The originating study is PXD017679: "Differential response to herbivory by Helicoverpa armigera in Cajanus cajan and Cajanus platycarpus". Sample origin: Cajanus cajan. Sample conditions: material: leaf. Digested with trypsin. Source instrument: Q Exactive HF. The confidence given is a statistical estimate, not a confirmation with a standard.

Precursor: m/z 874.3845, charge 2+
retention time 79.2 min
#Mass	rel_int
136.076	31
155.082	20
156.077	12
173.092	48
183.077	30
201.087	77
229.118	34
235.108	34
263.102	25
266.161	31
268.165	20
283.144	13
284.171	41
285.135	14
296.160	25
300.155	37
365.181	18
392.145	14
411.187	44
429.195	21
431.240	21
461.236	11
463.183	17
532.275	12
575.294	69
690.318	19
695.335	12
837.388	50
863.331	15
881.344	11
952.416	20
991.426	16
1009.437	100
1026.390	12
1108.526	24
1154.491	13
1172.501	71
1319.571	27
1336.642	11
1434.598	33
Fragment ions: 284.171 is y2, 431.240 is y3, 575.294 is y5, 690.318 is y6, 837.388 is y7, 952.416 is y8, 1009.437 is y9, 1172.501 is y10, 1319.571 is y11, 1434.598 is y12, 201.087 is b2, 429.195 is b4, 266.161 is y2-H2O, 991.426 is y9-H2O, 1154.491 is y10-H2O, 183.077 is b2-H2O, 296.160 is b3-H2O, 411.187 is b4-H2O, 173.092 is a2, 229.118 is internal ID, 235.108 is internal SF, 263.102 is internal DF, 285.135 is internal FH, 300.155 is internal AID, 136.076 is Y immonium
Shortlist:
* EAIDFYGDFDGSFHK | 99%
Modifications: none
Formula: C81H106N18O26
Monoisotopic mass: 1746.7526 Da
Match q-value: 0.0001
Measured neutral mass: 1746.754 Da